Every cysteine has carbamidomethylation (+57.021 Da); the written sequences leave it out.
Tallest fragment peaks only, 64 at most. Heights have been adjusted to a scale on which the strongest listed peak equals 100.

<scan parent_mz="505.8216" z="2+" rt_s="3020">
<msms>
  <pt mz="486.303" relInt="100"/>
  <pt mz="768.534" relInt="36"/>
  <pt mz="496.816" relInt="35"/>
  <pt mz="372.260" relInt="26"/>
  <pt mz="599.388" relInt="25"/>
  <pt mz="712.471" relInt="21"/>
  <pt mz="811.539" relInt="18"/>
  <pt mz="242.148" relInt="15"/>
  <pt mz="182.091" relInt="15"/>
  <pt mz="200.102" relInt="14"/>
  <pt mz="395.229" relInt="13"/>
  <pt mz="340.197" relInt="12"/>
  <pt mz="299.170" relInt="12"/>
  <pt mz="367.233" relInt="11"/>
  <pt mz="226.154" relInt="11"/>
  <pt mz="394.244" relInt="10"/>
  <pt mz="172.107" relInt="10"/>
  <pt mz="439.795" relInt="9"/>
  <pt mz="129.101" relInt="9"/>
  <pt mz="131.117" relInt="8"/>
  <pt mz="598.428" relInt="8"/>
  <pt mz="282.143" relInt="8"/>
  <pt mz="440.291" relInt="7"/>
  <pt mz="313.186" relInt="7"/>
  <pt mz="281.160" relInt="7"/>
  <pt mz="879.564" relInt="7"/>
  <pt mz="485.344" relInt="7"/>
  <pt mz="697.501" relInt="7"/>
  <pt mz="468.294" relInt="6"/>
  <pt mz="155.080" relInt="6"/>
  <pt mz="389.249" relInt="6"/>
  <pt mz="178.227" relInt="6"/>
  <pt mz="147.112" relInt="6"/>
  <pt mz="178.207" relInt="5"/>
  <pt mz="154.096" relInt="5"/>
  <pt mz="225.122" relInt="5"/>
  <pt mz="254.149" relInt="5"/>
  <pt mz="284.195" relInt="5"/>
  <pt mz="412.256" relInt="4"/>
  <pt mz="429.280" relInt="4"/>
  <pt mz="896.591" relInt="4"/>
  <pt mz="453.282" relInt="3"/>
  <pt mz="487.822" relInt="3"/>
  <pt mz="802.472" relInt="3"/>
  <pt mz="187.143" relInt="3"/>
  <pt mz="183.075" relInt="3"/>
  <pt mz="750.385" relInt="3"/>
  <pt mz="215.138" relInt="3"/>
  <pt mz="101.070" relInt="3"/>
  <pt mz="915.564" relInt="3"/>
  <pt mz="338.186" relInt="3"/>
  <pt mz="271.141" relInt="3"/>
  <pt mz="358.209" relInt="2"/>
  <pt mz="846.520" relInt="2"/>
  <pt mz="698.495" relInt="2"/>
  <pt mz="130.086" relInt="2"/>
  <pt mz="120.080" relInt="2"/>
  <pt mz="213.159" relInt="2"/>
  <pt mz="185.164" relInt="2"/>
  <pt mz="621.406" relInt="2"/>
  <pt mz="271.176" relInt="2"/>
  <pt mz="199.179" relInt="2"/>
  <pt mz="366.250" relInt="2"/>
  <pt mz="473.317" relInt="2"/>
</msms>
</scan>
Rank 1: AQLLVNPKK (prob. 70%) or AQLVLNPKK (prob. 25%)
Ion assignments for the leading candidate: y1 at 147.112; y3 at 372.260; y4 at 486.303; y7 at 811.539; b2 at 200.102; b3 at 313.186; y1-H2O at 129.101; y1-NH3 at 130.086; y4-H2O at 468.294; b2-H2O at 182.091; b2-NH3 at 183.075; b8-H2O at 846.520; a2 at 172.107; precursor-H2O++ at 496.816; int LV-CO at 185.164; int LV at 213.159; int PK at 226.154; int QL at 242.148; int NPK at 340.197; Q immonium at 101.070

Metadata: This sample is of Homo sapiens origin. Sample conditions: strain: HEK293T; material: cells; extract: K-ε-GG ubiquitin remnant peptide enrichment. Enzyme: trypsin. The fragmentation method was HCD, and the measurements were made on Orbitrap Fusion Lumos.